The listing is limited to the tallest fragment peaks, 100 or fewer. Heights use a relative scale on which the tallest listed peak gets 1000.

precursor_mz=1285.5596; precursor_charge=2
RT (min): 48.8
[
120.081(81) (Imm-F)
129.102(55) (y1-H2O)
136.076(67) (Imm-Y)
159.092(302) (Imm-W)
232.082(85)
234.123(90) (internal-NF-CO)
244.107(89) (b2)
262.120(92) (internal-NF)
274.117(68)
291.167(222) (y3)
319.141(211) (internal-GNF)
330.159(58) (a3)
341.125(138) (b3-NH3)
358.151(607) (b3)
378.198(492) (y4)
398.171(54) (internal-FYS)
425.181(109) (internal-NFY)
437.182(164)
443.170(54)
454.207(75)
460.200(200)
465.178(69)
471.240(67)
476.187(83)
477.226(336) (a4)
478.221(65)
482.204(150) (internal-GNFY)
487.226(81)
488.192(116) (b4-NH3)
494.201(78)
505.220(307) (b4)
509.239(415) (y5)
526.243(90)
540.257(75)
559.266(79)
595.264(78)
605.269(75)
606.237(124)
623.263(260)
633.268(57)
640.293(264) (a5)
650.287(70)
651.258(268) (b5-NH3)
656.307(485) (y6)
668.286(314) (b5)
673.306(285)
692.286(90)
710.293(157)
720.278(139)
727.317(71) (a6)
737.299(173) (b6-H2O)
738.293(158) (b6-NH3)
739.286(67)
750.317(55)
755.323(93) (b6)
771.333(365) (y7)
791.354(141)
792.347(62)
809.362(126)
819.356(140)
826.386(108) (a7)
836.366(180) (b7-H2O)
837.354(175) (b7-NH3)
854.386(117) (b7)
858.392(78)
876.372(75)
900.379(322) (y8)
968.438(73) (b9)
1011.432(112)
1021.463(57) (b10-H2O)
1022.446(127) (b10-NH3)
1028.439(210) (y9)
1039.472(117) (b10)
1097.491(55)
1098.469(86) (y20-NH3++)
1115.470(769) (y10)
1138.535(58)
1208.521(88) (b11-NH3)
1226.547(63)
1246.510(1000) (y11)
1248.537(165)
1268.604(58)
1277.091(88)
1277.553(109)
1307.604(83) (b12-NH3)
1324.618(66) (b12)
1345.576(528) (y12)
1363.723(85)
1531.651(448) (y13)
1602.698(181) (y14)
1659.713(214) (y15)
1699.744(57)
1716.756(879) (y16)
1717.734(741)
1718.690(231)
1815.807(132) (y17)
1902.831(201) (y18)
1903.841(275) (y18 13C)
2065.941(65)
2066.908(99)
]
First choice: WGNFYSVGGAWVMSQEDFMSGSK
How sure: 0.99
Modifications: none; Mass error: +0.2 ppm; Explained intensity: 70%; Source protein: TonB-dependent receptor plug (Celly_0667, F0RBA0); Position in protein: 653-675; Organism: Cellulophaga lytica; Precursor neutral mass: 2569.105 Da

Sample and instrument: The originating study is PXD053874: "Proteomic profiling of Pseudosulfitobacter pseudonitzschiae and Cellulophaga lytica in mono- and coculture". The study's record names Cellulophaga lytica and Pseudosulfitobacter pseudonitzschiae. The peptides come from proteins digested with trypsin. Acquisition: HCD on Orbitrap Exploris 480.